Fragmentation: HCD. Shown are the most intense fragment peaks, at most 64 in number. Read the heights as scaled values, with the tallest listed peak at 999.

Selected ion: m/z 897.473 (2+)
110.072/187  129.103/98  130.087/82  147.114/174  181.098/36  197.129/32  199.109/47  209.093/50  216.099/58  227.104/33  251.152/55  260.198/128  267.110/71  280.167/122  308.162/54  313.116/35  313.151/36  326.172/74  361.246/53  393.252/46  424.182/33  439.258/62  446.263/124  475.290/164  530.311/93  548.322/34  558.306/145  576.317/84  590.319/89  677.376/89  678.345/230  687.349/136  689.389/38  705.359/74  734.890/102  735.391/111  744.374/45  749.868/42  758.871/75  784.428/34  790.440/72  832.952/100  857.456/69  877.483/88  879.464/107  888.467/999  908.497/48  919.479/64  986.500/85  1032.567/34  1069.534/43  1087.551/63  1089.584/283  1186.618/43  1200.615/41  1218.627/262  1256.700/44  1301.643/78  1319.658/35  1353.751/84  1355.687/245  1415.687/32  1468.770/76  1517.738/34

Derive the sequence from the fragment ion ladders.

The neutral mass of the precursor (m/z 897.473, 2+) is 1792.931 Da.

From a start of water plus a proton (19.018), the y ions read from the C-terminal end:
y1 147.114: +128.096 = K
y2 260.198: +113.084 = L/I
y3 361.246: +101.048 = T
y4 475.290: +114.044 = N
y5 590.319: +115.029 = D
y6 689.389: +99.070 = V
y7 790.440: +101.051 = T
y8 919.479: +129.039 = E
y9 1032.567: +113.088 = L/I
y10 1089.584: +57.017 = G
y11 1218.627: +129.043 = E
y12 1355.687: +137.060 = H
y13 1468.770: +113.083 = L/I
Last y -> MH+ (whole peptide): 325.17 = a gap (residues unknown)

The b ions, taken from the N-terminus, build up from a proton (1.007):
b2 227.104: +226.097 = a mass that would fit E + P
b3 326.172: +99.068 = V
b4 439.258: +113.086 = L/I
b5 576.317: +137.059 = H
b6 705.359: +129.042 = E
b 1319.658: +614.299 = a gap (residues unknown)

Sequence with mass gaps: <gap 226.097>VLHEGLETVDNTLK. L stands for leucine or isoleucine, which have the same mass.

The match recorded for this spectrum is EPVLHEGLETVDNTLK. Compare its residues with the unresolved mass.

EP accounts for the 226.097 gap (calc. 226.095).
The peptide's calculated mass is 1792.921 Da.

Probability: 99%
Peak assignments:
H immonium	110.072
y1-H2O	129.103
y1-NH3	130.087
y1	147.114
PV internal	197.129
a2	199.109
b2-H2O	209.093
NT internal	216.099
b2	227.104
LH internal	251.152
y2	260.198
HE internal	267.110
b3-H2O	308.162
b3	326.172
y3	361.246
b4	439.258
y4	475.290
a5	548.322
b5-H2O	558.306
b5	576.317
y5	590.319
y12(2+)	678.345
b6-H2O	687.349
y6	689.389
b6	705.359
y13(2+)	734.890
y13(2+) iso1	735.391
b7-H2O	744.374
b14-H2O(2+)	758.871
y14(2+)	784.428
y7	790.440
y15(2+)	832.952
b8-H2O	857.456
prec-H2O(2+)	888.467
y8	919.479
b9-H2O	986.500
y9	1032.567
b10-H2O	1087.551
y10	1089.584
b11-H2O	1186.618
y11-H2O	1200.615
y11	1218.627
b12-H2O	1301.643
b12	1319.658
y12	1355.687
b13-H2O	1415.687
y13	1468.770